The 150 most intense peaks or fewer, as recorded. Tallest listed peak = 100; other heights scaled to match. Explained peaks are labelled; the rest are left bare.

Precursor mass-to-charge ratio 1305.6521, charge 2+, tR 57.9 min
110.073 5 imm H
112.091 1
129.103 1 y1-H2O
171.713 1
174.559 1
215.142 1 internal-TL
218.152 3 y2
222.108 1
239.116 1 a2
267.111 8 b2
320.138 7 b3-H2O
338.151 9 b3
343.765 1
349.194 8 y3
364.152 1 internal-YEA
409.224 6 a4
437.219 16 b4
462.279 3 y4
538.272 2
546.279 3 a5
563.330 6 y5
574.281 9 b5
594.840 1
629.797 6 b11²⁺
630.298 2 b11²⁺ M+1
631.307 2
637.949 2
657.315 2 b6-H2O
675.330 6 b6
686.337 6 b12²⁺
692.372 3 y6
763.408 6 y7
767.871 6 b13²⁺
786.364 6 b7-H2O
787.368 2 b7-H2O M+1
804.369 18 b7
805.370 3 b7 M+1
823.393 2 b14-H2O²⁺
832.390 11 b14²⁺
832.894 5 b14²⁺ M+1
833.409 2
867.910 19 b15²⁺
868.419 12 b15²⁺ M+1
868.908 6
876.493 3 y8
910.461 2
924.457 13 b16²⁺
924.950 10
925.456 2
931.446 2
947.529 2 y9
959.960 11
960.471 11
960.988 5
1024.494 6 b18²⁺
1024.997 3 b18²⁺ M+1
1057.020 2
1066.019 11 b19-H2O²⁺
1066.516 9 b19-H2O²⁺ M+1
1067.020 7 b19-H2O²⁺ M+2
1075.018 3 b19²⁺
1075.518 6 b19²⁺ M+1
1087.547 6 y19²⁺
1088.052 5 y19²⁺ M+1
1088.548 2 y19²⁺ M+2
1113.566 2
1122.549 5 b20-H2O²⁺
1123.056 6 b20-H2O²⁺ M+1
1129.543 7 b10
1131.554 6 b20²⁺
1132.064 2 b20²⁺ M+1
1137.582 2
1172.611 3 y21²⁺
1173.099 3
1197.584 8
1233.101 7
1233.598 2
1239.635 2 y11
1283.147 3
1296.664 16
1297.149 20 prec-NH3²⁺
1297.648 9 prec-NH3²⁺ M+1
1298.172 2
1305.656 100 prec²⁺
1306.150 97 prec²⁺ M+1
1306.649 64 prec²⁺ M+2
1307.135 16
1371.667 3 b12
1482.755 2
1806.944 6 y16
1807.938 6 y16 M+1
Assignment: HEAVHTEPLDELYEALAETLMAK
Reliability: almost certain, 99%
Mods: none
Molecular formula: C115H180N28O39S
Theoretical neutral mass: 2609.2683 Da
Precursor error: +8.2 ppm
Taxon: Homo sapiens

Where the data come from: Species: Homo sapiens. Proteins were digested with trypsin. Fragmentation was carried out by HCD.